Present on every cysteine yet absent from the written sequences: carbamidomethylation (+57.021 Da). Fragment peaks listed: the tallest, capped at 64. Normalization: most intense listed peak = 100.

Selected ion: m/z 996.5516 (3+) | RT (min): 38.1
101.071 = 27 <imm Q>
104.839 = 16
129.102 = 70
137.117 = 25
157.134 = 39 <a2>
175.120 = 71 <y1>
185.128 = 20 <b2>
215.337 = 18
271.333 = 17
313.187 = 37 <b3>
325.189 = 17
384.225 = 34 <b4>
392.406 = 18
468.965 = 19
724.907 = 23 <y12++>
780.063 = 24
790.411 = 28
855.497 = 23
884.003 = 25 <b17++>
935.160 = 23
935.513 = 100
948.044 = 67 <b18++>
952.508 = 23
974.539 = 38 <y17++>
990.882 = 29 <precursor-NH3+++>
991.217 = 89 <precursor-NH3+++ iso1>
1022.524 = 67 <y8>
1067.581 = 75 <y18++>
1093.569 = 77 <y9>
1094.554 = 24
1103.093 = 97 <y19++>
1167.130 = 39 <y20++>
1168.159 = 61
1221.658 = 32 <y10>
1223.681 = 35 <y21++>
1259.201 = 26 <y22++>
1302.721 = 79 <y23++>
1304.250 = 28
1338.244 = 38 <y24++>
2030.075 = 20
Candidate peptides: {"ALQASALKAWGGKKENLKAAQEEYVKR": "firm, 99%"}
Mods: none
Calculated mass: 2986.6352 Da
Error: -0.8 ppm
Explained intensity: 66%
Backbone bonds with an ion: 14 of 26
From protein: Fructose-bisphosphate aldolase A (ALDOA, P04075)
Protein positions: 305-331
Residues the ladder does not order: A1-L2, G11-E15, N16-L17, A20-K26

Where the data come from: Species of origin: Homo sapiens. The sample: strain: MCF-7; material: cell lysate; method: SILAC, Q Exactive; silac pair: MCF-7 vs MCF-7 control. Peptides were generated by digestion with trypsin. The data were collected using HCD fragmentation.